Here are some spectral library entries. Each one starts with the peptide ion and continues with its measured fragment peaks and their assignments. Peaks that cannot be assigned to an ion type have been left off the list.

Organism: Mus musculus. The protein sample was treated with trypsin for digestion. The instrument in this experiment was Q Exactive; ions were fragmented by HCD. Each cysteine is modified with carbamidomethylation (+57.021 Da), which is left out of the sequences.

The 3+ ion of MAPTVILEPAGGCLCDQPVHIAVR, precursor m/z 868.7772
181.098 10 = internal PT-H2O
199.108 7 = internal PT
201.124 8 = internal TV
280.166 15 = internal PTV-H2O
298.177 18 = internal PTV
345.225 14 = y3
383.175 8 = b4-H2O
411.262 12 = internal PTVI
458.309 7 = y4
482.242 10 = b5-H2O
500.255 6 = b5
595.366 9 = y5
653.388 8 = internal PTVILE
791.381 7 = y14(2+)
801.421 7 = y22(3+)
875.432 100 = y16(2+)
919.550 12 = y8
930.945 21 = y17-H2O(2+)
939.951 13 = y17(2+)
996.494 30 = y18(2+)
1034.572 3 = y9
1053.039 24 = y19(2+)
1102.566 12 = y20(2+)
1194.615 11 = y10
1201.614 6 = y22(2+)
1749.850 8 = y16
How sure: firm, 99%

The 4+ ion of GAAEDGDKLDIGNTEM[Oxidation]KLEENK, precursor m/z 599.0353
173.093 55 = internal AE-CO
200.103 40 = b3
201.087 52 = internal AE
244.130 22 = y2-NH3
261.157 47 = y2
454.233 18 = y7(2+)
519.245 25 = y4
622.808 16 = y11-CH4SO(2+)
626.301 14 = y10(2+)
632.325 34 = y5
650.657 34 = y17(3+)
650.990 45 = y17(3+) 13C
654.811 60 = y11(2+)
688.998 92 = y18(3+)
711.351 45 = y12(2+)
732.012 45 = y19(3+)
732.348 70 = y19(3+) 13C
755.692 100 = y20(3+)
768.871 33 = y13(2+)
825.411 20 = y14(2+)
907.459 16 = y7
How sure: firm, 99%

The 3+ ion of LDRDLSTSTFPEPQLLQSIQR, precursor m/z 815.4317
175.120 9 = y1
199.109 18 = internal PE-CO
226.119 21 = internal PQ
227.103 29 = internal PE
245.130 8 = internal FP
339.203 9 = internal PQL
503.296 18 = y4
533.310 8 = y9-NH3(2+)
541.822 100 = y9(2+)
631.355 26 = y5
645.862 7 = y11-H2O(2+)
654.865 26 = y11(2+)
728.400 9 = y12(2+)
744.438 30 = y6
857.521 34 = y7
985.573 9 = y8
989.490 33 = b9
1082.633 94 = y9
1108.572 25 = y19(2+)
1136.561 72 = b10
1211.676 15 = y10
1308.732 75 = y11
1362.662 45 = b12
How sure: firm, 99%

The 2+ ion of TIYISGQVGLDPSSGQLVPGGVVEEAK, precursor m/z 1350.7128
215.140 2 = b2
378.203 7 = b3
476.233 2 = y4
491.288 3 = b4
763.394 3 = b7
844.453 2 = b8-H2O
862.467 10 = b8
885.468 100 = y9
984.539 8 = y10
1097.629 2 = y11
1282.693 2 = y13
1553.822 29 = y16
1668.847 10 = y17
1815.950 3 = b18
1838.946 18 = y19
How sure: firm, 99%

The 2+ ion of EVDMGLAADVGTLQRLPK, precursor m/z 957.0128
147.113 30 = y1
201.124 17 = a2
244.166 67 = y2
326.136 28 = b3-H2O
344.148 28 = b3
513.354 14 = y4
514.196 14 = b5-H2O
645.288 16 = b6
716.331 16 = b7
719.925 31 = y14(2+)
785.450 77 = y15(2+)
842.961 32 = y16(2+)
912.573 77 = y8
948.006 100 = p-H2O(2+)
1011.633 94 = y9
1126.665 59 = y10
1197.702 81 = y11
1268.739 89 = y12
1381.813 15 = y13
1438.847 28 = y14
1669.868 35 = b16
How sure: firm, 99%